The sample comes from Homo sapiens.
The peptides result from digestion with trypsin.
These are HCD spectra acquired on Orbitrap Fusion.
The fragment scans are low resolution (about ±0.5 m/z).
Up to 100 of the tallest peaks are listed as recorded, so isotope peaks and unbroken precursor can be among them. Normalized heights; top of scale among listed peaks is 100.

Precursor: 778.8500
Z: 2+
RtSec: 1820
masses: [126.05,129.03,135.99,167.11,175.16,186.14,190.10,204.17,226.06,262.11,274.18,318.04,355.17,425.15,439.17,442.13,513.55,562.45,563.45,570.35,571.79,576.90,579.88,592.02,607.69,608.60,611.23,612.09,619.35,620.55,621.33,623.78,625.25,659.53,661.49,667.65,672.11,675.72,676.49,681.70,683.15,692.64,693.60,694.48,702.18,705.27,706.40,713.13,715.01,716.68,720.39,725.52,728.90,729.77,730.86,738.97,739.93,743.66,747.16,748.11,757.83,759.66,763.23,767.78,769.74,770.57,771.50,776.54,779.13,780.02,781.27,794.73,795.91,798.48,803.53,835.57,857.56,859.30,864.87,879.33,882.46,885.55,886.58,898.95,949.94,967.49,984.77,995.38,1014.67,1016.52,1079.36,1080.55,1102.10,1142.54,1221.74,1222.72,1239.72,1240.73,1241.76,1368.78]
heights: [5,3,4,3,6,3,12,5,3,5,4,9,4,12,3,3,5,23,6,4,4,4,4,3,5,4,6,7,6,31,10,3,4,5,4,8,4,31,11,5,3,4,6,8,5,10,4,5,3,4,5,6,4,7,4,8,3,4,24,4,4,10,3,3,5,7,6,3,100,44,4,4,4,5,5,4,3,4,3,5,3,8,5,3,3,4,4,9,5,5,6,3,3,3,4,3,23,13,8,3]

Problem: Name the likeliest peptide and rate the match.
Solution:
* [Acetyl]-M[Oxidation]QPQESHVHYSR, confident, 99%

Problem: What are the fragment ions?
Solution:
- y10++, 620.55
- y10+, 1239.72
- y4+, 562.45
- y10+ 13C, 1240.73
- y3+, 425.15
- b1+, 190.10
- b8+, 995.38
- b2+, 318.04
- y7+, 885.55
- y1+, 175.16
- y4+ 13C, 563.45
- b7-NH3+, 879.33
- y6+, 798.48
- y7+ 13C, 886.58
- y8+, 1014.67
- y2+, 262.11
- imm. Y, 135.99
- y5+, 661.49
- y9+, 1142.54

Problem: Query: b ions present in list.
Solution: b1, b2 and b8.

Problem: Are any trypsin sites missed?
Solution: No missed cleavages.

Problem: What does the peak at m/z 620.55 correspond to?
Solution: Peak at m/z 620.55, assigned y10++: the last 10 residues (PQESHVHYSR), charge 2+.